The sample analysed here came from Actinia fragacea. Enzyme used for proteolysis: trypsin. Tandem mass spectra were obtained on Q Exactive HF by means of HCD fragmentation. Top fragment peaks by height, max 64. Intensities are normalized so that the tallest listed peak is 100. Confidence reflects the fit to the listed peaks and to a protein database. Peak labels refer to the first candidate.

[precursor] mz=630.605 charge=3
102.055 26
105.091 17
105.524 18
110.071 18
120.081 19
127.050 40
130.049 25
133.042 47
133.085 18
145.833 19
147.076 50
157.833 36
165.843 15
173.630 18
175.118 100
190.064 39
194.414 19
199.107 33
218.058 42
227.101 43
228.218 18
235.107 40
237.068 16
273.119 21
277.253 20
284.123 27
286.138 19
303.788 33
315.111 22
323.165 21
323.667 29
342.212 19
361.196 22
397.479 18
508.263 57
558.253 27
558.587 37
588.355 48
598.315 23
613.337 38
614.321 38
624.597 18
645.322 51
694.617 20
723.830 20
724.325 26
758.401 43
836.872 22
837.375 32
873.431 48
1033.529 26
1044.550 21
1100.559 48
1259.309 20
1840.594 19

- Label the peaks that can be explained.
  102.055 = imm. E, 110.071 = imm. H, 120.081 = imm. F, 133.042 = a1+, 175.118 = y1+, 190.064 = a2+, 218.058 = b2+, 284.123 = GPE internal, 286.138 = GLD internal, 315.111 = b3+, 323.165 = y4++, 361.196 = y2+, 508.263 = y3+, 558.253 = y14+++, 558.587 = y14+++ 13C, 624.597 = prec-H2O+++, 645.322 = y4+, 723.830 = y12++, 724.325 = y12++ 13C, 758.401 = y5+, 836.872 = y14++, 837.375 = y14++ 13C, 873.431 = y6+, 1100.559 = y9+

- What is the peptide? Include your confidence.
  C(cam)GPEGC(cam)EGGLDLHFWR
Match confidence: near certain, 99%